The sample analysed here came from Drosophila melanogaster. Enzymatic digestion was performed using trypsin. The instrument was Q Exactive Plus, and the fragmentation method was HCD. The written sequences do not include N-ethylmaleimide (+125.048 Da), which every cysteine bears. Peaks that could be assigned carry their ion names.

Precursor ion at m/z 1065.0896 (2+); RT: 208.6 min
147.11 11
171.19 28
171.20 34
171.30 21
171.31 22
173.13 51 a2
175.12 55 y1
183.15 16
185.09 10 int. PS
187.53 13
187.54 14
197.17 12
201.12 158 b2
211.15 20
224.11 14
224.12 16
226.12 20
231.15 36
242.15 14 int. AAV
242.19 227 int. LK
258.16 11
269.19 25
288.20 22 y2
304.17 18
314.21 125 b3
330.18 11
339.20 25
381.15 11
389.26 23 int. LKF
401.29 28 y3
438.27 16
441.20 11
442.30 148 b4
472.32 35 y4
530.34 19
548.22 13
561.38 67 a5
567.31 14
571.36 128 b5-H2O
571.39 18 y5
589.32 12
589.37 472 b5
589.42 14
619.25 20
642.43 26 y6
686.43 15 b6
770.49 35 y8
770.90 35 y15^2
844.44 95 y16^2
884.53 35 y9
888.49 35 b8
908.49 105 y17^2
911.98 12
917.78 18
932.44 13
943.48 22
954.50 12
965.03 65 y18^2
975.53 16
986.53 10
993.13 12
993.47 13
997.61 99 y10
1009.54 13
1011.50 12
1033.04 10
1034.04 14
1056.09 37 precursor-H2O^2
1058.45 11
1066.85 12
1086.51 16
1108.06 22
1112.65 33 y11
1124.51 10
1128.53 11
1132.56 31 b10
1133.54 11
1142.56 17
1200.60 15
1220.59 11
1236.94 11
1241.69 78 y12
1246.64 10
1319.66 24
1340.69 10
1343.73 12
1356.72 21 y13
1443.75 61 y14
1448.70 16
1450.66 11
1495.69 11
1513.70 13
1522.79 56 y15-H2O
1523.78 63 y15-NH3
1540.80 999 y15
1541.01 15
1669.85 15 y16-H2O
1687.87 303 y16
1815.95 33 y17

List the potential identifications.
SLLKFPSDEDLNGAAVALLR [90%]

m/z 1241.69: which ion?
The peak at m/z 1241.69 is y12: the last 12 residues (EDLNGAAVALLR), charge 1+.